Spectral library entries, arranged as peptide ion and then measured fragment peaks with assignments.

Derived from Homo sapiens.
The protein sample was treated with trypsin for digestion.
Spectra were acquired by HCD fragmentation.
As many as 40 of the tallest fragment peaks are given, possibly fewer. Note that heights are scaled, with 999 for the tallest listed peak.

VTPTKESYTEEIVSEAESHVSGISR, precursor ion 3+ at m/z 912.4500
```text
101.071:135
102.055:153 = imm(E)
110.072:360 = imm(H)
120.081:300
128.107:174
129.102:999
136.075:473 = imm(Y)
147.112:182
169.134:175
171.112:143 = GI internal
173.128:337 = a2
175.119:310 = y1
185.165:129
186.087:183
187.107:179 = VS internal
197.128:154
199.107:209 = TP internal
201.123:314 = b2
212.103:144
213.087:173
217.081:115 = ES internal
240.133:154
244.164:204
327.201:232 = PTK internal
432.255:115 = y4
519.290:403 = y5
533.244:174
618.360:316 = y6
755.414:228 = y7
789.377:119
842.450:354 = y8
843.441:114
846.076:137
971.489:280 = y9
1042.528:328 = y10
1065.479:156
1171.588:200
1172.564:135
1258.602:538 = y12
1357.680:286 = y13
```
Assignment confidence: very high, 99%

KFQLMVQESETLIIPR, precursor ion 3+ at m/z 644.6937
```text
101.071:327 = imm(Q)
102.056:313 = imm(E)
104.053:113 = imm(M)
110.072:411
120.081:626 = imm(F)
129.102:999
130.065:132
130.086:111
136.076:880
143.118:187
147.113:139
157.134:133
159.092:266
171.113:141
173.129:160
175.119:585 = y1
187.144:167 = TL-CO internal
197.129:117 = TL-H2O internal
199.180:194 = LI-CO internal
201.123:199
215.139:171 = TL internal
227.176:117 = LI internal
228.134:146 = VQ internal
240.134:113
242.150:109 = QL internal
255.145:350 = y2-NH3
272.172:765 = y2
311.135:114
371.238:128
385.256:350 = y3
498.340:705 = y4
500.281:121
533.270:154
611.422:313 = y5
629.324:172
648.353:263 = b5
712.472:347 = y6
747.422:217 = b6
801.368:183
928.551:127 = y8
```
Assignment confidence: very high, 99%

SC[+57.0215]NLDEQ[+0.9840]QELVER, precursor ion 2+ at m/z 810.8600
```text
101.071:103 = imm(Q)
102.055:222 = imm(E)
105.066:467
110.072:237
120.081:107
129.102:193
136.076:218
137.117:100
175.119:433 = y1
187.071:102
200.140:120 = NL-CO internal
213.033:171
215.139:181 = EL-CO internal
220.075:125 = a2
228.134:115 = NL internal
243.134:201 = EL internal
248.070:807 = b2
304.162:325 = y2
358.161:124 = LDE internal
362.113:411 = b3
403.230:252 = y3
411.187:110
447.201:108 = a4
475.195:119 = b4
516.314:214 = y4
631.318:102
645.356:165 = y5
773.413:256 = y6
782.339:96
875.380:157
883.377:423
902.459:332 = y7
918.482:98
996.460:96
1013.486:101 = y8-H2O
1031.496:446 = y8
1146.526:999 = y9
1259.611:320 = y10
1373.656:414 = y11
1378.627:104
```
Assignment confidence: very high, 98%